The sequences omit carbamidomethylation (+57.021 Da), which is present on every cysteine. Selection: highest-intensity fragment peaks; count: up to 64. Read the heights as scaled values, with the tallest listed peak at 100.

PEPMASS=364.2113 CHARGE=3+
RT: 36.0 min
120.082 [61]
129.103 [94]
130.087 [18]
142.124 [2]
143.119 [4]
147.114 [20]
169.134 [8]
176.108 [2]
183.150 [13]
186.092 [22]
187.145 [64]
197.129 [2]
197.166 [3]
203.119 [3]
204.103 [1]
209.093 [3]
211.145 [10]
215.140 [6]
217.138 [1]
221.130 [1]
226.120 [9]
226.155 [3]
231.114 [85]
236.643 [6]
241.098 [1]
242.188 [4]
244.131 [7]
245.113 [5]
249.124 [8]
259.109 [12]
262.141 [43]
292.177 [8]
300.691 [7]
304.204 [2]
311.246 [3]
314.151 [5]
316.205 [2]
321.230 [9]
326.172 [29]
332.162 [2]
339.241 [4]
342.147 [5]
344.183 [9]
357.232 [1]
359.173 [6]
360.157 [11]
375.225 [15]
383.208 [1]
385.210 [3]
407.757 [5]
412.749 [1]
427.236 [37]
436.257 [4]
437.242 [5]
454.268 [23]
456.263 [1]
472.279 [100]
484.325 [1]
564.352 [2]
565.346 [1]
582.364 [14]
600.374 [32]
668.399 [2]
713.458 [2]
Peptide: EFTIKPLDK 0.99
Modified residues: none; Formula: C51H83N11O15; Theoretical neutral mass: 1089.6070 Da; Share of listed intensity explained: 72%; Source protein: Merlin (NF2, P35240); Position in protein: 270-278; Observed mass: 1089.612 Da
Identified fragments: imm F at 120.08, y1-H2O at 129.10, y1-NH3 at 130.09, y1 at 147.11, int PL-CO at 183.15, int TI-CO at 187.15, int TI-H2O at 197.13, int PL at 211.15, int TI at 215.14, int KP at 226.16, y4^2 at 236.64, int IK at 242.19, y2-H2O at 244.13, y2-NH3 at 245.11, a2 at 249.12, b2-H2O at 259.11, y2 at 262.14, y5-NH3^2 at 292.18, y5^2 at 300.69, int PLD at 326.17, int IKP at 339.24, y6^2 at 357.23, b3-H2O at 360.16, y3 at 375.23, y7^2 at 407.76, y4-H2O at 454.27, y4 at 472.28, y5-H2O at 582.36, y5 at 600.37, y6 at 713.46

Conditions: Species sampled: Homo sapiens. Peptides were generated by digestion with trypsin. The method of fragmentation was HCD.